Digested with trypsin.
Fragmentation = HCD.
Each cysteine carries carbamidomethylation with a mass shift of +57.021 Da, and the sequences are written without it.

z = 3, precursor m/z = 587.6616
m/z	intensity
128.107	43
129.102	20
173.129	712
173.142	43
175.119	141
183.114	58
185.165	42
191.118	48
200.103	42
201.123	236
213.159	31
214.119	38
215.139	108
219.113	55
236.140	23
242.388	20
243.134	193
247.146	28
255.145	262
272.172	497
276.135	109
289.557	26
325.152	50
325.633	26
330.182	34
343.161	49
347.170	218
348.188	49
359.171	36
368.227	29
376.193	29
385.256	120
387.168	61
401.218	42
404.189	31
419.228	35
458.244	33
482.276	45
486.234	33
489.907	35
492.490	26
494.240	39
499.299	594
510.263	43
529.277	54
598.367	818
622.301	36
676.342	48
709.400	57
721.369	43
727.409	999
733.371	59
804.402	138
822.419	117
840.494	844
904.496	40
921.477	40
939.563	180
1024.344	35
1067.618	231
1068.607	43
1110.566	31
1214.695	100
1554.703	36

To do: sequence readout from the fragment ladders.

Given a precursor m/z of 587.6616 and a charge of 3+, the neutral mass equals 1759.963 Da.

From the C-terminus, the y series, with water plus one proton (19.018) as its origin:
y1 175.119: +156.101 = R
y2 272.172: +97.053 = P
y3 385.256: +113.084 = L/I
y4 499.299: +114.043 = N
y5 598.367: +99.068 = V
y6 727.409: +129.042 = E
y7 840.494: +113.085 = L/I
y8 939.563: +99.069 = V
y? 1067.618: +128.055 = a gap that could be Q, or A + G
y? 1214.695: +147.077 = F
Beyond the last y ion, up to the whole peptide (MH+): 546.28 = a stretch that the mass alone does not identify

b ions read from the N-terminal end; the starting point is a proton (1.007):
b2 201.123: +200.116 = a gap that could be L/I + S, or T + V
b3 348.188: +147.065 = F
b4 419.228: +71.040 = A
b? 822.419: +403.191 = a stretch that the mass alone does not identify
b? 921.477: +99.058 = V

Between the cleavages of b 419.228 and y 1214.695, by the precursor mass: 128.05 = Q

Sequence with mass gaps: [gap 200.116]FAQF[gap 128.055]VLEVNLPR. Leu and Ile weigh the same, so both are written L.

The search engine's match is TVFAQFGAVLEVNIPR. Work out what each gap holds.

- TV: calculated 200.116, observed 200.116
- GA: calculated 128.059, observed 128.055
Total: 1759.962 Da calculated, 1759.963 Da from the precursor.

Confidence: very strong
Ion assignments:
727.409  y6
840.494  y7
598.367  y5
173.129  a2
499.299  y4
272.172  y2
255.145  y2-NH3
201.123  b2
1067.618  y10
347.170  internal-FAQ
243.134  internal-LE
939.563  y8
175.119  y1
804.402  b8-H2O
385.256  y3
822.419  b8
276.135  internal-QF
215.139  internal-LE-CO
1214.695  y11
733.371  b7-H2O
183.114  b2-H2O
709.400  y6-H2O
219.113  internal-FA
529.277  b5-H2O
325.152  internal-EVN-H2O
343.161  internal-EVN
348.188  b3
676.342  b6-H2O
191.118  internal-FA-CO
482.276  y4-NH3
185.165  internal-VL-CO
200.103  internal-AQ
401.218  b4-H2O
921.477  b9
494.240  internal-FAQF
214.119  internal-VN
419.228  b4
330.182  b3-H2O
213.159  internal-VL
368.227  y3-NH3
247.146  internal-VF